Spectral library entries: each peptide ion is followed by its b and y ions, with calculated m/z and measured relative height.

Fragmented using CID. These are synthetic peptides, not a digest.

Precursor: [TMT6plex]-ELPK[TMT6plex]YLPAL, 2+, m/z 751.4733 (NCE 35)
* 300.1918 : 4 (y3)
* 359.2128 : 7 (b1)
* 463.8074 : 5 (b4(2+))
* 472.2969 : 8 (b2)
* 545.3391 : 32 (b5(2+))
* 601.8811 : 100 (b6(2+))
* 650.4075 : 7 (b7(2+))
* 685.9260 : 28 (b8(2+))
* 926.6075 : 1 (b4)
* 1030.6498 : 13 (y7)
* 1089.6709 : 4 (b5)
* 1143.7339 : 5 (y8)
* 1202.7549 : 13 (b6)

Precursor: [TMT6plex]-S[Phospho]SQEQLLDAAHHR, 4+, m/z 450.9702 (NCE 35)
* 175.1190 : 8 (y1)
* 236.1175 : 1 (y6(3+))
* 273.8122 : 2 (y7(3+))
* 296.1591 : 8 (y5(2+))
* 311.5069 : 5 (y8(3+))
* 312.1779 : 1 (y2)
* 353.6726 : 13 (y6(2+))
* 354.1931 : 22 (y9(3+))
* 397.1686 : 17 (b1)
* 410.2146 : 61 (y7(2+))
* 439.8935 : 21 (y11(3+))
* 466.7567 : 100 (y8(2+))
* 468.9041 : 5 (y12(3+))
* 484.2006 : 3 (b2)
* 520.2739 : 7 (y4)
* 530.7859 : 84 (y9(2+))
* 542.9207 : 14 (b12(3+))
* 591.3110 : 3 (y5)
* 595.3073 : 76 (y10(2+))
* 612.2592 : 26 (b3)
* 659.3365 : 2 (y11(2+))
* 706.3380 : 2 (y6)
* 741.3018 : 8 (b4)
* 745.3479 : 5 (b11(2+))
* 869.3604 : 5 (b5)

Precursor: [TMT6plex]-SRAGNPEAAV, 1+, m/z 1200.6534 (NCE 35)
* 473.3033 : 9 (b2)
* 486.2558 : 2 (y5)
* 601.3619 : 6 (b4)
* 715.4048 : 27 (b5)
* 728.3574 : 2 (y8)
* 812.4576 : 10 (b6)
* 884.4584 : 9 (y9)
* 941.5002 : 100 (b7)
* 1012.5374 : 16 (b8)
* 1083.5745 : 31 (b9)

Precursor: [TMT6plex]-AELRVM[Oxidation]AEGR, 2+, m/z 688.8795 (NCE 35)
* 232.1404 : 67 (y2)
* 430.2499 : 67 (b2)
* 579.2555 : 67 (y5)
* 1145.6187 : 100 (b8)

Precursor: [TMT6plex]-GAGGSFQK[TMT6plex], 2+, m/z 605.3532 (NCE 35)
* 287.1917 : 27 (b1)
* 358.2288 : 34 (b2)
* 376.2757 : 86 (y1)
* 398.2318 : 1 (y5(2+))
* 415.2502 : 18 (b3)
* 462.2610 : 5 (y7(2+))
* 472.2717 : 34 (b4)
* 504.3343 : 40 (y2)
* 559.3038 : 28 (b5)
* 651.4027 : 28 (y3)
* 706.3721 : 33 (b6)
* 738.4348 : 22 (y4)
* 795.4562 : 19 (y5)
* 834.4307 : 63 (b7)
* 852.4777 : 100 (y6)
* 923.5148 : 30 (y7)

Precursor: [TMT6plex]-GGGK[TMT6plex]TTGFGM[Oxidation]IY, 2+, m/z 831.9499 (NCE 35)
* 480.7976 : 3 (b6(2+))
* 509.3083 : 6 (b7(2+))
* 582.8425 : 25 (b8(2+))
* 611.3532 : 35 (b9(2+))
* 684.8709 : 100 (b10(2+))
* 703.3120 : 3 (y6)
* 741.4130 : 98 (b11(2+))
* 758.4925 : 4 (b4)
* 804.3597 : 3 (y7)
* 859.5402 : 5 (b5)
* 960.5878 : 8 (b6)
* 1017.6093 : 4 (b7)
* 1164.6777 : 5 (b8)
* 1221.6992 : 3 (b9)
* 1376.7081 : 2 (y11)

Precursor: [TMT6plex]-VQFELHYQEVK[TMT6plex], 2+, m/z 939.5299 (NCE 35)
* 329.2386 : 16 (b1)
* 376.2757 : 48 (y1)
* 448.2580 : 2 (y5(2+))
* 457.2972 : 20 (b2)
* 475.3441 : 34 (y2)
* 492.2792 : 3 (b6(2+))
* 573.3295 : 7 (y7(2+))
* 604.3656 : 45 (b3)
* 637.8402 : 6 (b8(2+))
* 702.3615 : 18 (b9(2+))
* 711.3849 : 4 (y9(2+))
* 732.4453 : 35 (y4)
* 733.4082 : 100 (b4)
* 775.4142 : 4 (y10(2+))
* 846.4922 : 60 (b5)
* 895.5087 : 73 (y5)
* 983.5512 : 47 (b6)
* 1032.5675 : 58 (y6)
* 1145.6516 : 32 (y7)
* 1146.6145 : 53 (b7)
* 1274.6731 : 23 (b8)
* 1403.7157 : 30 (b9)
* 1421.7626 : 17 (y9)
* 1502.7841 : 19 (b10)
* 1549.8212 : 14 (y10)

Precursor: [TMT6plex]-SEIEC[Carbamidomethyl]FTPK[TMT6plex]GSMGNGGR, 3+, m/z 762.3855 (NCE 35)
* 230.6168 : 19 (y5(2+))
* 289.1619 : 4 (y3)
* 317.2022 : 10 (b1)
* 403.2048 : 4 (y4)
* 446.2448 : 46 (b2)
* 460.2263 : 8 (y5)
* 546.7927 : 4 (y9(2+))
* 559.3289 : 50 (b3)
* 591.2668 : 10 (y6)
* 595.3191 : 100 (y10(2+))
* 645.8430 : 35 (y11(2+))
* 678.2988 : 8 (y7)
* 688.3715 : 60 (b4)
* 719.3771 : 29 (y12(2+))
* 735.3203 : 65 (y8)
* 775.9181 : 15 (b9(2+))
* 799.3925 : 58 (y13(2+))
* 804.4288 : 12 (b10(2+))
* 848.4022 : 42 (b5)
* 863.9138 : 40 (y14(2+))
* 913.4651 : 13 (b12(2+))
* 920.4558 : 56 (y15(2+))
* 941.9758 : 12 (b13(2+))
* 984.9771 : 27 (y16(2+))
* 995.4705 : 31 (b6)
* 998.9973 : 29 (b14(2+))
* 1027.5081 : 25 (b15(2+))
* 1056.0187 : 75 (b16(2+))
* 1092.5781 : 6 (y9)
* 1096.5182 : 37 (b7)
* 1189.6309 : 38 (y10)
* 1290.6786 : 6 (y11)
* 1437.7469 : 4 (y12)

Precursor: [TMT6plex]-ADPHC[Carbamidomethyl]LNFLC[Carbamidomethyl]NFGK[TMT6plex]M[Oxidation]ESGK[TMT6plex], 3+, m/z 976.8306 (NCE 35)
* 376.2757 : 6 (y1)
* 416.2343 : 76 (b2)
* 520.3292 : 6 (y3)
* 649.3718 : 6 (y4)
* 923.4606 : 12 (b6)
* 946.4941 : 12 (y12(2+))
* 1067.0424 : 12 (b14(2+))
* 1140.5601 : 12 (b15(2+))
* 1248.5974 : 12 (b17(2+))
* 1257.1288 : 100 (y17(2+))